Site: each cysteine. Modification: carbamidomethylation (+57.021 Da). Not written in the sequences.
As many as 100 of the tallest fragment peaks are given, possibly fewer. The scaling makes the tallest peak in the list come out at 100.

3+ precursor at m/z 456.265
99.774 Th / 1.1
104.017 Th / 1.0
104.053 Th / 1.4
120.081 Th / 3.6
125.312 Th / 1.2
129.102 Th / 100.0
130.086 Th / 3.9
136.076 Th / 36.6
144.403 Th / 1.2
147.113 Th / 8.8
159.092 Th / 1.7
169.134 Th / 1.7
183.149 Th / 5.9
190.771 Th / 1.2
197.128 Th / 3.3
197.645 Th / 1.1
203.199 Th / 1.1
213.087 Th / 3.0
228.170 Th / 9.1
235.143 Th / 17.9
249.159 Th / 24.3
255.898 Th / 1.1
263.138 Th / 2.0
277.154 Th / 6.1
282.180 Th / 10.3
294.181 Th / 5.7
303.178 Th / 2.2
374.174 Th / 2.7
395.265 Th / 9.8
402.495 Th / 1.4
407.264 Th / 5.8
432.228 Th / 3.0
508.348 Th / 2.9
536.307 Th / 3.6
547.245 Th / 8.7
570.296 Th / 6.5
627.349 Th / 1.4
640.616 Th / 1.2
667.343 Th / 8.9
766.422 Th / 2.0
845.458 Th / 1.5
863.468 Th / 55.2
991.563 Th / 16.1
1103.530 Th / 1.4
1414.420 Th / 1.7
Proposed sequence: IYVKPVMELFK
P(correct): 0.99
Not ruled out: none close
PTMs: none
Elemental formula: C67H107N13O15S
Intensity explained: 84%
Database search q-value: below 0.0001
Protein: Phosphoribosylformylglycinamidine cyclo-ligase (purM, A0A060HQ82)
Organism: Nitrososphaera viennensis
Precursor neutral mass: 1365.773 Da
Stretches of unproven order: none
Annotated peaks: 129.102: y1-H2O, 863.468: y7, 136.076: Y immonium, 249.159: a2, 235.143: YV-CO internal, 991.563: y8, 228.170: VK internal, 667.343: y5, 147.113: y1, 570.296: PVMEL internal, 277.154: b2, 407.264: y3, 294.181: y2, 130.086: y1-NH3, 536.307: y4, 120.081: F immonium, 197.128: PV internal, 374.174: MEL internal, 766.422: y6, 263.138: YV internal, 169.134: PV-CO internal, 845.458: y7-H2O, 627.349: y10++, 104.053: M immonium

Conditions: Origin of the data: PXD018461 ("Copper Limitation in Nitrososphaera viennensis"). The sample material stems from Nitrososphaera viennensis EN76. The sample: strain: EN76; material: cells; treatment: copper limitation (TETA chelator); time: 13 days; extract: TRIzol protein extract. The proteins were cleaved with trypsin. Instrument used: Q Exactive Plus. The software merged each recognised isotope cluster into one peak at charge 1.